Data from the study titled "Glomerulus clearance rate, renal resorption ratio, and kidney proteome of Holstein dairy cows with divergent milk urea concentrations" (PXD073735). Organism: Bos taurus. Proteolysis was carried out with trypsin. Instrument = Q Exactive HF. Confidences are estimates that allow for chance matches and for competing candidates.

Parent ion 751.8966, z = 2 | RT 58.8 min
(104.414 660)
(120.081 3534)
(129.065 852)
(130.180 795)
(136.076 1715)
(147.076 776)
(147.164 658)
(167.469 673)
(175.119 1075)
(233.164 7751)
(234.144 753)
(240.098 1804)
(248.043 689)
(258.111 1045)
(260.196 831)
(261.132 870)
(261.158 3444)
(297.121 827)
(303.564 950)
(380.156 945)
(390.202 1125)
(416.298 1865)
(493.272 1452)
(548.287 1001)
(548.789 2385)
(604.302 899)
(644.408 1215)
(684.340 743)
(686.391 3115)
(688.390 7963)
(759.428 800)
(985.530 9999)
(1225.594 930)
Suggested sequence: FIEQPEDLDKLR - 99%
Molecular formula: C67H107N17O22 | Monoisotopic mass: 1501.7777 Da | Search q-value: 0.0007 | Precursor neutral mass: 1501.779 Da | Order not shown by the fragments: F1-I2, P5-E6, L8-D9, K10-L11
Interpreted peaks: y_8+ 985.530; a_2+ 233.164; immonium F 120.081; b_2+ 261.158; y_9-NH3++ 548.789; y_3+ 416.298; internal EQ-H2O 240.098; y_8++ 493.272; y_5+ 644.408; b_3+ 390.202; y_1+ 175.119; internal EQ 258.111; y_9-H2O++ 548.287; y_10-NH3+ 1225.594; y_6+ 759.428